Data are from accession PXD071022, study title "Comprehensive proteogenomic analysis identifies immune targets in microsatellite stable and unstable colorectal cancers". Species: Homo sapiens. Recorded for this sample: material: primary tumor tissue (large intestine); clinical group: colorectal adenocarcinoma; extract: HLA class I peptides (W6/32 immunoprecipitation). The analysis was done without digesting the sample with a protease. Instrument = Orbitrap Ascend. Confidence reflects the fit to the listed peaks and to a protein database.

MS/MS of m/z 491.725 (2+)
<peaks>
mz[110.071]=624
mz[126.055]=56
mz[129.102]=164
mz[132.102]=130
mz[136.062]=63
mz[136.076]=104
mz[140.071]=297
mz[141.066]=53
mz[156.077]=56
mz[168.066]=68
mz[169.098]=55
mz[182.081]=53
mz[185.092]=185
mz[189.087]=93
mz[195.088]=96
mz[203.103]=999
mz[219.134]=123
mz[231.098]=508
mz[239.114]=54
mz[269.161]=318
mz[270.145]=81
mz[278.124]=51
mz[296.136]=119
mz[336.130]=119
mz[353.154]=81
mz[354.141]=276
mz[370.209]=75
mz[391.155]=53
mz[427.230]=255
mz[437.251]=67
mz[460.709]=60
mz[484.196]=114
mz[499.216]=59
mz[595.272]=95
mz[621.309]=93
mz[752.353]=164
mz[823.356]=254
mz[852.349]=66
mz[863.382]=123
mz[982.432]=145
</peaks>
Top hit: TEMGHGTHL [0.99]
Theoretical neutral mass: 981.4338 Da; Source protein: Peroxisomal acyl-coenzyme A oxidase 1 (ACOX1, Q15067); Location: 139-147; Organism: Homo sapiens; Residues whose order the peaks leave open: T1-E2, G4-H5
Peak annotations:
* 203.10 = a2
* 110.07 = immonium H
* 231.10 = b2
* 269.16 = y2
* 427.23 = y4
* 752.35 = y7
* 132.10 = y1
* 863.38 = y8-H2O
* 296.14 = int. HGT
* 195.09 = int. GH
* 621.31 = y6
* 353.15 = int. GHGT
* 370.21 = y3
* 239.11 = int. TH
* 278.12 = int. HGT-H2O